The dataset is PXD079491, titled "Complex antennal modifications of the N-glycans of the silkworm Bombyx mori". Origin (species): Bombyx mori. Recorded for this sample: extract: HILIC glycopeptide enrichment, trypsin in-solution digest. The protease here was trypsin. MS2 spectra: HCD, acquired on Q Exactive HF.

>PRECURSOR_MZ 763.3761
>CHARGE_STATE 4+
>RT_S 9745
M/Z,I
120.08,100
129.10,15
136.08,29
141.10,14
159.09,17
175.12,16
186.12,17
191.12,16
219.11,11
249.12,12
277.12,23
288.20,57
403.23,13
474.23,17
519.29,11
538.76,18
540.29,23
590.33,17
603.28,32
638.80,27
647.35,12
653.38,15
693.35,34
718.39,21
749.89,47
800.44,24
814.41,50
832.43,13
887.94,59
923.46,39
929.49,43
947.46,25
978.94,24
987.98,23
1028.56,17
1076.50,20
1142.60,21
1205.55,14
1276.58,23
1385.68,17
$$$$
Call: (cam)-KYGLAGANDEEAFEIDQNVEFLHDIR - weak, 55% / K(cam)YGLAGANDEEAFEIDQNVEFLHDIR - very weak, 15%
The site of the modification is ambiguous.
Neutral mass: 3049.475 Da
Peak identities for the leading candidate:
- y1, 175.12
- y2, 288.20
- y3, 403.23
- y4, 540.29
- y5, 653.38
- y6, 800.44
- y7, 929.49
- y8, 1028.56
- y9, 1142.60
- y11, 1385.68
- y11++, 693.35
- y12++, 749.89
- y13++, 814.41
- y14++, 887.94
- y15++, 923.46
- y16++, 987.98
- b1, 186.12
- b4, 519.29
- b5, 590.33
- b6, 647.35
- b7, 718.39
- b8, 832.43
- b9, 947.46
- b9++, 474.23
- b10, 1076.50
- b10++, 538.76
- b11, 1205.55
- b11++, 603.28
- b12, 1276.58
- b12++, 638.80
- int AF-CO, 191.12
- int AF, 219.11
- int FE-CO, 249.12
- int FE, 277.12
- imm F, 120.08
- imm Y, 136.08